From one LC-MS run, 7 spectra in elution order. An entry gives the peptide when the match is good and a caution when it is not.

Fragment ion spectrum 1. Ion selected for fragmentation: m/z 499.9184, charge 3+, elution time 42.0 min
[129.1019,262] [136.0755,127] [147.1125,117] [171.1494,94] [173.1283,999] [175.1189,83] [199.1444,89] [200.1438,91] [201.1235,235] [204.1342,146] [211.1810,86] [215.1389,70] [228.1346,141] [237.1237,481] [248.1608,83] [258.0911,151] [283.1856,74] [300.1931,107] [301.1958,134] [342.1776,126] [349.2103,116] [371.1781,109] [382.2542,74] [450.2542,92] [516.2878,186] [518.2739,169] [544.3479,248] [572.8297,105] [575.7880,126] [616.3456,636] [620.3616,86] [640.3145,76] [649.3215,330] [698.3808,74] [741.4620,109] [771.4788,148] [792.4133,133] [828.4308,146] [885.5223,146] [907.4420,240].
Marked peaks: -
Possible identities: none found

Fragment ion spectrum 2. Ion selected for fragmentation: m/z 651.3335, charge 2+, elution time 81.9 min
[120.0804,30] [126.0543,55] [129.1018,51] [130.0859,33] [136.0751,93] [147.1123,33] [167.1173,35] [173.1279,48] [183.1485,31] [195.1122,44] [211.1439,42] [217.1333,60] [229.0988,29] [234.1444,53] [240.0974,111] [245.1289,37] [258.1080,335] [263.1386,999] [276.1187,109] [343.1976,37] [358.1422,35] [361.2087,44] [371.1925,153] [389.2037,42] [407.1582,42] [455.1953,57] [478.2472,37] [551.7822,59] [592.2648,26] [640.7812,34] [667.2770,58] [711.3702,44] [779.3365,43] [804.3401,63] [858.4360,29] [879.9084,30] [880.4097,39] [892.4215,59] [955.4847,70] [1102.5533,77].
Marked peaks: -
Possible identities: unknown

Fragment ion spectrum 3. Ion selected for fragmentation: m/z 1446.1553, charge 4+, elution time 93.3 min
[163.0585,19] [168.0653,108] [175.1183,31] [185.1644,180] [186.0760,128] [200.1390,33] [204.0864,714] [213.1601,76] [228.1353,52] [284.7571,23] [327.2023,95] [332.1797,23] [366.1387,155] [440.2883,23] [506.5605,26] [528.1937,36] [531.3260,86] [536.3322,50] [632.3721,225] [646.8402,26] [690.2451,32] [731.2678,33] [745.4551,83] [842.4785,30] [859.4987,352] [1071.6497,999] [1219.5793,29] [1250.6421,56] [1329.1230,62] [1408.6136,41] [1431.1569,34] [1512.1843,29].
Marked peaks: -
Possible identities: none found

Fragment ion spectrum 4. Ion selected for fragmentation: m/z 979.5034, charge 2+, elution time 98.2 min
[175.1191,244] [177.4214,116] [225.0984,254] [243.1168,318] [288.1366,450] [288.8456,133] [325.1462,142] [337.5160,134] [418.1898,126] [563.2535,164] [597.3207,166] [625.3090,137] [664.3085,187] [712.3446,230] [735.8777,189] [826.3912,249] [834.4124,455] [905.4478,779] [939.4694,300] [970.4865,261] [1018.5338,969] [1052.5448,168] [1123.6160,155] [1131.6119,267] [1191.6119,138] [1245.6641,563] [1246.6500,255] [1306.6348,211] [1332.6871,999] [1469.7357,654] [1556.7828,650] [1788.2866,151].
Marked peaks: -
Possible identities: none found
Seems to contain ions of: GVMISHSNIIAGITGMAER/2 at m/z 979.00, with 175.1191 = y1, 288.1366 = b3, 625.3090 = b6, 664.3085 = y6, 712.3446 = b7, 826.3912 = b8, 834.4124 = y8, 905.4478 = y9, 939.4694 = b9, 1018.5338 = y10, 1131.6119 = y11, 1245.6641 = y12, 1332.6871 = y13, 1556.7828 = y15

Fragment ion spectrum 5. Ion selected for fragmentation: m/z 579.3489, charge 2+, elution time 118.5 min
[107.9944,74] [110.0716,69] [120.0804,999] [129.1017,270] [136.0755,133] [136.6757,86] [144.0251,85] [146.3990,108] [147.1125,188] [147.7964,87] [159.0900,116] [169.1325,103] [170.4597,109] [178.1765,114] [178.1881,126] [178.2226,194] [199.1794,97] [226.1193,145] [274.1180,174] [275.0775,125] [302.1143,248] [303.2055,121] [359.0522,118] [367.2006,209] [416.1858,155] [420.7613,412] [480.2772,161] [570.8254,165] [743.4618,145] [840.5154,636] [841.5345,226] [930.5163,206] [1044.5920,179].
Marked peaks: 147.1125 = y1, 743.4618 = y6, 840.5154 = y7, 420.7613 = y7(2+), 129.1017 = y1-18, 226.1193 = int(PQ), 120.0804 = immonium F
Possible identities:
* LGFPQILLEK | probable, 90%

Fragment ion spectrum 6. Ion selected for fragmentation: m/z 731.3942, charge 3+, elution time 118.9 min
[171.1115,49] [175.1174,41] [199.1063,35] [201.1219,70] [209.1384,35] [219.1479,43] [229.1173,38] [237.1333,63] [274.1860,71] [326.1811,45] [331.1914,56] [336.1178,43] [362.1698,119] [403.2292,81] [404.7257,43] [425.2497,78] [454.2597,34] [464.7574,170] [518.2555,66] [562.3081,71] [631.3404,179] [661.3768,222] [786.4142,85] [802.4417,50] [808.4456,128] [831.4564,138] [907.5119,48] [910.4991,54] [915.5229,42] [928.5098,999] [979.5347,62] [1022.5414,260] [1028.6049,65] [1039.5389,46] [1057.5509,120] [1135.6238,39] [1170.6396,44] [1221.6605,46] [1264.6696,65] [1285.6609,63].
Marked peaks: -
Possible identities: unidentified

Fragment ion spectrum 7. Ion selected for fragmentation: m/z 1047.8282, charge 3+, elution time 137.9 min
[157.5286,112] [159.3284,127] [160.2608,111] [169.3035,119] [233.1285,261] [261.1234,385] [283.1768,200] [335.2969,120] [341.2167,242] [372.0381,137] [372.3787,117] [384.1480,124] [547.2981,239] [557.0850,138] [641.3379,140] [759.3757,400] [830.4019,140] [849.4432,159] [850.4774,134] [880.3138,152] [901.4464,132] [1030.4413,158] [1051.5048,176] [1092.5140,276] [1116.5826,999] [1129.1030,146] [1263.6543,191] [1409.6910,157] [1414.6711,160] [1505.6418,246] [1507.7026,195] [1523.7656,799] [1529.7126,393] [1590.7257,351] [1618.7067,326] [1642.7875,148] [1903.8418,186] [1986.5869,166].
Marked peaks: 547.2981 = y4, 759.3757 = y6, 1116.5826 = y9, 1263.6543 = y10, 1523.7656 = y12, 1505.6418 = b14, 1618.7067 = b15, 1409.6910 = y11-17, 1590.7257 = a15
Possible identities:
* NSC[Carbamidomethyl]ISGERGEEQSAIPYFPFIPDQPFR | uncertain, 60%
* other | uncertain, 40%

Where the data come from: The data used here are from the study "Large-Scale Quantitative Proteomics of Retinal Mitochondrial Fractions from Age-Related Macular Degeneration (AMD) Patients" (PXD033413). Sample from Homo sapiens. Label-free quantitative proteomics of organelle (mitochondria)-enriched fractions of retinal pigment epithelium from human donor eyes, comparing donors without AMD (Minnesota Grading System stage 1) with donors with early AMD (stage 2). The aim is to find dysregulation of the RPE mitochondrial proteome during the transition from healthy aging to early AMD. Recorded for this sample: material: retinal pigment epithelium, organelle-enriched fraction; clinical group: early AMD (Minnesota Grading System stage 2). The protease used was trypsin. MS/MS acquired on Orbitrap Fusion Lumos.